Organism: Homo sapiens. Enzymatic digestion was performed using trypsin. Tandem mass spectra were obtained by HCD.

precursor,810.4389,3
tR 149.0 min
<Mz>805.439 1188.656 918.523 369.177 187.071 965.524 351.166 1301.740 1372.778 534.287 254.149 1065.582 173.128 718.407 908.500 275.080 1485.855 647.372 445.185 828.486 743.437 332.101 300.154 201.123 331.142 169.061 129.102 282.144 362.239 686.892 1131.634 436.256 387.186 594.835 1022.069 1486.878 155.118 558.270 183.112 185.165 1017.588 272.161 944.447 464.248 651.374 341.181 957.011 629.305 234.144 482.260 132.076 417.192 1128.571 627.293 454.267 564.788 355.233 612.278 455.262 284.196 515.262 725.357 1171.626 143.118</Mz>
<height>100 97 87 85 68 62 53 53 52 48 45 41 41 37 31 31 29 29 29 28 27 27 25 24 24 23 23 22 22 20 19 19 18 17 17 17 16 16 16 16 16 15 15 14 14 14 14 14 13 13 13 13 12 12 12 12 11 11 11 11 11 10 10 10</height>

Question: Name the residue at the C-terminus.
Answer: Lysine [K].

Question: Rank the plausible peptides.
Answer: EGISINC[Carbamidomethyl]GLLALGNVISALGDKSK (0.99)

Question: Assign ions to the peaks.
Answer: [(129.102, "y1-H2O"), (169.061, "b2-H2O"), (173.128, "internal IS-CO"), (183.112, "internal IS-H2O"), (187.071, "b2"), (201.123, "internal IS"), (234.144, "y2"), (272.161, "a3"), (275.080, "internal NC[Carbamidomethyl]"), (282.144, "b3-H2O"), (284.196, "internal GLL"), (300.154, "b3"), (331.142, "internal C[Carbamidomethyl]GL"), (332.101, "internal NC[Carbamidomethyl]G"), (355.233, "internal GLLA"), (362.239, "y3"), (369.177, "b4-H2O"), (387.186, "b4"), (445.185, "internal INC[Carbamidomethyl]G"), (482.260, "b5-H2O"), (534.287, "y5"), (594.835, "y12++"), (647.372, "y6"), (651.374, "y13++"), (686.892, "y14++"), (718.407, "y7"), (743.437, "y15++"), (805.439, "y8"), (828.486, "y17++"), (908.500, "y18++"), (918.523, "y9"), (944.447, "b9"), (957.011, "y19-NH3++"), (965.524, "y19++"), (1017.588, "y10"), (1022.069, "y20++"), (1065.582, "y21++"), (1128.571, "b11"), (1131.634, "y11"), (1171.626, "y12-NH3"), (1188.656, "y12"), (1301.740, "y13"), (1372.778, "y14"), (1485.855, "y15")]

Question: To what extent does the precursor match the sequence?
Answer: The calculated m/z is 810.4405, so the error is -1.9 ppm.